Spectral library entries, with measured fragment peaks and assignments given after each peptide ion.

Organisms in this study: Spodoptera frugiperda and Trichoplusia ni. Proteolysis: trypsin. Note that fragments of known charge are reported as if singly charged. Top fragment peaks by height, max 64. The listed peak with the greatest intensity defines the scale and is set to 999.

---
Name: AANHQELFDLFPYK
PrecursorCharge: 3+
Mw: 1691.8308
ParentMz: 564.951
mz_array: [110.071, 115.087, 120.081, 129.102, 130.086, 136.076, 143.081, 147.113, 157.133, 159.113, 175.119, 185.128, 187.108, 187.144, 197.128, 199.180, 201.123, 215.139, 217.133, 229.117, 229.153, 233.128, 233.163, 235.108, 245.128, 252.109, 261.123, 263.102, 266.124, 310.177, 366.188, 376.187, 389.218, 394.182, 407.229, 411.209, 472.324, 505.215, 509.208, 522.241, 544.320, 554.296, 580.245, 590.304, 606.262, 615.356, 623.287, 623.292, 634.255, 651.282, 667.382, 719.350, 728.440, 736.373, 747.341, 764.367, 782.406, 789.431, 843.468, 846.438, 847.464, 914.504, 929.474, 1026.459]
intensity_array: [154, 107, 999, 173, 106, 105, 62, 237, 62, 72, 98, 56, 55, 342, 34, 62, 150, 159, 54, 81, 58, 252, 54, 33, 61, 75, 199, 112, 44, 206, 76, 73, 34, 79, 811, 51, 37, 35, 51, 150, 38, 184, 43, 41, 54, 94, 45, 68, 64, 416, 83, 83, 80, 149, 48, 162, 142, 52, 69, 42, 49, 213, 74, 54]
ion: ["imm(H)", "a2", "imm(F)", "y1-H2O", "y1-NH3", "imm(Y)", "b2", "y1", null, null, null, null, null, null, null, null, "internal-DL-CO", null, "internal-FP-CO", "internal-DL", null, "internal-PY-CO", null, "internal-FD-CO", "internal-FP", "internal-NH", "internal-PY", "internal-FD", "internal-HQ", "y2", "a4", "internal-LFD", "y3-H2O", "b4", "y3", null, null, "b5-NH3", "internal-NHQE", "b5", null, "y4", null, null, null, null, "a6", null, "b6-NH3", "b6", "y5", null, null, "a7", "b7-NH3", "b7", "y6", null, null, null, null, null, "y7", "b9"]
Match confidence: near certain, 99%

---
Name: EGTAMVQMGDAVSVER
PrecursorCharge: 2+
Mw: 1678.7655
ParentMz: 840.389
mz_array: [110.072, 120.081, 129.102, 130.086, 136.076, 147.113, 166.086, 169.061, 173.092, 175.090, 175.119, 183.113, 185.165, 187.071, 187.108, 200.139, 201.124, 203.085, 203.121, 212.103, 215.103, 228.134, 229.118, 230.113, 242.114, 244.092, 244.129, 252.097, 270.108, 288.118, 295.140, 296.119, 304.162, 313.151, 323.135, 326.135, 331.162, 341.146, 359.154, 379.160, 383.193, 396.188, 397.173, 413.204, 414.198, 472.186, 490.197, 490.262, 571.253, 589.338, 660.368, 775.395, 822.377, 832.416, 963.456, 1053.485, 1073.512, 1074.493, 1091.514, 1155.545, 1190.582, 1321.624, 1392.660, 1680.791]
intensity_array: [108, 74, 129, 61, 131, 93, 111, 76, 75, 58, 424, 70, 77, 60, 77, 86, 72, 98, 76, 121, 73, 143, 82, 70, 58, 64, 87, 117, 339, 198, 123, 69, 92, 184, 131, 130, 61, 769, 170, 83, 59, 221, 90, 80, 203, 250, 95, 297, 132, 89, 752, 119, 73, 831, 821, 152, 72, 618, 999, 89, 876, 388, 74, 83]
ion: [null, null, null, null, null, null, null, "b2-H2O", "internal-TA", "internal-AM-CO", "y1", null, null, "b2", "internal-VS", "internal-VQ-CO", "internal-VE-CO", "internal-AM", null, "internal-GTA-H2O", null, "internal-VQ", "internal-VE", "internal-GTA", null, "internal-GDA", null, null, "b3-H2O", "b3", null, null, "y2", null, null, null, "a4", "b4-H2O", "b4", null, null, null, null, null, null, "b5-H2O", "b5", "y4", "b6-H2O", null, "y6", "y7", null, "y8", "y9", null, "y10-H2O", "y10-NH3", "y10", null, "y11", "y12", "y13", null]
Match confidence: near certain, 99%

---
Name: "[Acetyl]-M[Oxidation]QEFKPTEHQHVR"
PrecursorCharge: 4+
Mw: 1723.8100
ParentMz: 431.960
mz_array: [110.072, 120.081, 129.066, 129.102, 130.087, 133.043, 136.076, 143.082, 147.113, 148.043, 158.092, 159.092, 162.058, 171.113, 173.129, 175.119, 181.097, 190.053, 199.107, 212.103, 213.087, 221.104, 226.119, 230.114, 232.112, 234.106, 240.098, 249.098, 254.114, 261.151, 274.187, 276.172, 366.129, 383.155, 383.214, 411.246, 416.261, 444.722, 487.300, 514.261, 522.280, 539.306, 558.342, 566.310, 619.273, 641.326, 661.293, 676.364, 684.323, 703.375, 704.366, 787.397, 805.407, 822.388, 864.412, 906.453, 916.439, 986.482, 996.474, 1003.507, 1014.507, 1154.627, 1499.741, 1517.755]
intensity_array: [577, 254, 42, 999, 59, 47, 65, 48, 67, 46, 42, 41, 61, 72, 41, 386, 68, 400, 51, 93, 41, 45, 43, 41, 68, 48, 86, 72, 62, 61, 128, 68, 42, 121, 63, 253, 76, 46, 59, 76, 116, 244, 43, 106, 40, 53, 52, 388, 70, 44, 41, 79, 132, 43, 101, 274, 119, 104, 68, 691, 77, 66, 47, 242]
ion: ["imm(H)", "imm(F)", null, null, null, null, null, null, null, null, "y1-NH3", null, "a1", "internal-PT-CO", null, "y1", "internal-PT-H2O", "b1", "internal-PT", null, null, null, null, null, null, null, null, null, "b2-CH4SO", null, "y2", "internal-FK", null, "b3-CH4SO", null, "y3", null, "y7-H2O(2+)", null, null, "y4-NH3", "y4", null, "y9(2+)", null, null, null, "y5", null, null, "y11(2+)", "y6-H2O", "y6", null, null, "y7", null, "y8-NH3", null, "y8", null, null, null, "y12-H2O"]
Match confidence: near certain, 99%

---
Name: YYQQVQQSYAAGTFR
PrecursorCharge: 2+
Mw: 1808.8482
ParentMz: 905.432
mz_array: [110.071, 120.081, 129.066, 129.102, 136.076, 146.092, 173.128, 175.119, 181.097, 187.071, 200.140, 201.123, 228.134, 239.114, 240.097, 257.124, 261.156, 272.173, 274.187, 292.129, 299.139, 311.171, 322.187, 327.133, 338.182, 339.166, 356.192, 376.184, 403.159, 420.188, 448.254, 455.194, 463.231, 472.224, 480.257, 513.242, 519.257, 551.295, 566.224, 583.249, 622.330, 631.262, 637.299, 649.306, 682.319, 723.379, 785.393, 794.414, 872.425, 887.426, 983.462, 994.495, 1000.483, 1065.529, 1093.505, 1110.532, 1111.518, 1128.542, 1227.611, 1338.636, 1355.668, 1448.692, 1465.714, 1483.731]
intensity_array: [56, 51, 69, 72, 689, 142, 191, 262, 59, 53, 67, 85, 118, 168, 232, 364, 45, 46, 45, 212, 622, 62, 77, 244, 71, 187, 138, 91, 56, 123, 91, 237, 59, 92, 235, 87, 47, 195, 46, 151, 238, 47, 50, 52, 65, 132, 227, 73, 512, 65, 115, 74, 477, 135, 63, 82, 286, 999, 585, 176, 357, 74, 157, 92]
ion: [null, "imm(F)", "internal-AG", null, "imm(Y)", null, null, "y1", null, null, "internal-QV-CO", null, "internal-QV", null, null, "internal-QQ", null, null, null, "internal-YQ", "a2", null, "y2", "b2", null, null, "internal-QQV", null, null, "internal-YQQ", null, "b3", "y4-NH3", null, "y4", null, "internal-YQQV", "y5", "b4-NH3", "b4", "y6", null, null, null, "b5", null, "y7", null, "y8", null, "y9-NH3", null, "y9", null, null, "y10-H2O", "y10-NH3", "y10", "y11", "y12-NH3", "y12", null, "y13-H2O", "y13"]
Match confidence: near certain, 99%